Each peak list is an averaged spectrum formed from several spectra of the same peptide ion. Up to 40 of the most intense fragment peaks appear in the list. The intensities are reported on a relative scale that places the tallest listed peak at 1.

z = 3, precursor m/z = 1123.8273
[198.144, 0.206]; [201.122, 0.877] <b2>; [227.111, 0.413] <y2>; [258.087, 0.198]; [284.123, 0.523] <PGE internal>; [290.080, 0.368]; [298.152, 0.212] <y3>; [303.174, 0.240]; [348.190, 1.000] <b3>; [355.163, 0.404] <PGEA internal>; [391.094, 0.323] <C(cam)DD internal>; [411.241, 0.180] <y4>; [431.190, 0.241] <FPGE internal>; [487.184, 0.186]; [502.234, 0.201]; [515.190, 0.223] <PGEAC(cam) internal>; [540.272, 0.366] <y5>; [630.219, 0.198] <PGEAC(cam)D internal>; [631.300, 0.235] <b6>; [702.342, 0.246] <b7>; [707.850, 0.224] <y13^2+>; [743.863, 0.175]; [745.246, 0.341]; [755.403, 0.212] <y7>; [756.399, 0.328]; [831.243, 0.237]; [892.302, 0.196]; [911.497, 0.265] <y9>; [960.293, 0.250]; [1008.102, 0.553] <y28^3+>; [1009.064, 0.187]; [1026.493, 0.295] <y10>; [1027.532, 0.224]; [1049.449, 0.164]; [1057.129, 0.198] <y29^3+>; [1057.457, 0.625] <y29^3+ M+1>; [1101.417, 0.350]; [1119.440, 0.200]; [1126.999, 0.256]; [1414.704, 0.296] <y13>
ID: TVFPGEAC(cam)DDLGGEFC(cam)EAPYQDGVSKELAHA
Conf.: 90%
Runners-up: n/a
PTMs: carbamidomethylation on C8 and carbamidomethylation on C16 | Chemical formula: C145H213N37O52S2 | Intensity explained: 65%

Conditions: Sample from Zea mays. Ion dissociation was performed by CID.